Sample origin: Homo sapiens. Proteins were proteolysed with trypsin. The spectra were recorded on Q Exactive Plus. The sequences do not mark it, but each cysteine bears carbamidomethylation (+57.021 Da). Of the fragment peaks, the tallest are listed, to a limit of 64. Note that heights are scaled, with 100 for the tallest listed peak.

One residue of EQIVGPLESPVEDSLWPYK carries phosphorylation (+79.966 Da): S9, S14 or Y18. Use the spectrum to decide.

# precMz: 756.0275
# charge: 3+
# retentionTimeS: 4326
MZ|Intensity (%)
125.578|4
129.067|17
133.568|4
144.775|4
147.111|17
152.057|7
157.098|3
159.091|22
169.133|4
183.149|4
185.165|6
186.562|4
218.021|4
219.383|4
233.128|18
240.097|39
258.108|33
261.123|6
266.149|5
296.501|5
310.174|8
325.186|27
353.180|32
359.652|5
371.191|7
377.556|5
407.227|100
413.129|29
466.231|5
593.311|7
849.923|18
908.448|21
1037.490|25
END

EQIVGPLES[+79.9663]PVEDSLWPYK, with S9 as the site. With the modification on S9 there is a fit to y7 at 908.448 and y8 at 1037.490; with it on S14 there is not. Checked against y3 at 407.227, y7 at 908.448 and y8 at 1037.490: S9 fits, no fit for Y18.

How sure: 99%
Matched peaks: y1 = 147.111, internal-VG = 157.098, imm W = 159.091, internal-PY-CO = 233.128, b2-H2O = 240.097, b2 = 258.108, internal-PY = 261.123, y2 = 310.174, b3-H2O = 353.180, b3 = 371.191, y3 = 407.227, y4 = 593.311, y15-H3PO4²⁺ = 849.923, y7 = 908.448, y8 = 1037.490